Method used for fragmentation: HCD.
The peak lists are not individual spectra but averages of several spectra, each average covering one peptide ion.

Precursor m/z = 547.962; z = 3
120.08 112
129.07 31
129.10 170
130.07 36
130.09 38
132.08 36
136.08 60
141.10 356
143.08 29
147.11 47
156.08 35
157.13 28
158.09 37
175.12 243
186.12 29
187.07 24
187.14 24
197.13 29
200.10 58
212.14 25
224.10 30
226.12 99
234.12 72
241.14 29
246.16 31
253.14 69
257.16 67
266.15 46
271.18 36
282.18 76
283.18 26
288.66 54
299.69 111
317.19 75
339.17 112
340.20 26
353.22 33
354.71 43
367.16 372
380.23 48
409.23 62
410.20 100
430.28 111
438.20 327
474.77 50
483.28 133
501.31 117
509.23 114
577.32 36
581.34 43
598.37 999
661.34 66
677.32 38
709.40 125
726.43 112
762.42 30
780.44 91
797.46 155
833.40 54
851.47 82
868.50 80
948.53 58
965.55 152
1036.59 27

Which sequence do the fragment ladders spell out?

Given a precursor m/z of 547.962 and a charge of 3+, the neutral mass equals 1640.864 Da.

y series (read from the C-terminus; start 19.018, water plus a proton):
y1 175.12: +156.10 = R
y2 246.16: +71.04 = A
y3 317.19: +71.03 = A
y4 430.28: +113.09 = L/I
y5 501.31: +71.03 = A
y6 598.37: +97.06 = P
y7 726.43: +128.06 = Q
y8 797.46: +71.03 = A
y9 868.50: +71.04 = A
y10 965.55: +97.05 = P
y11 1036.59: +71.04 = A
Last y -> MH+ (whole peptide): 605.28 = an unread stretch

b series | from N-terminus | start H+ (1.007):
b? 367.16: +366.15 = an unread stretch
b? 438.20: +71.04 = A
b? 509.23: +71.03 = A
b? 677.32: +168.09 = a gap that could be A + P

The complement of y 1036.59 lies 97.06 from b 509.23: P

That gives <gap 366.15>AAPAPAAQPALAAR; these steps do not settle the rest. Any L could be I.

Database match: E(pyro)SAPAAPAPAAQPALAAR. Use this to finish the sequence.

E(pyro)SAP weighs 366.154, for the gap of 366.15.
Total: 1640.863 Da calculated, 1640.864 Da from the precursor.

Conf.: 0.99
Ions assigned: int(AA) (143.08); y1-NH3 (158.09); y1 (175.12); int(AQ) (200.10); int(QP) (226.12); y2 (246.16); int(PAP) (266.15); int(PAL) (282.18); y6++ (299.69); y3 (317.19); a4 (339.17); int(PALA) (353.22); b4 (367.16); a5 (410.20); y4 (430.28); b5 (438.20); y10-NH3++ (474.77); y10++ (483.28); y5 (501.31); b6 (509.23); y6-NH3 (581.34); y6 (598.37); b8 (677.32); y7-NH3 (709.40); y7 (726.43); y8-NH3 (780.44); y8 (797.46); y9-NH3 (851.47); y9 (868.50); y10-NH3 (948.53); y10 (965.55); y11 (1036.59)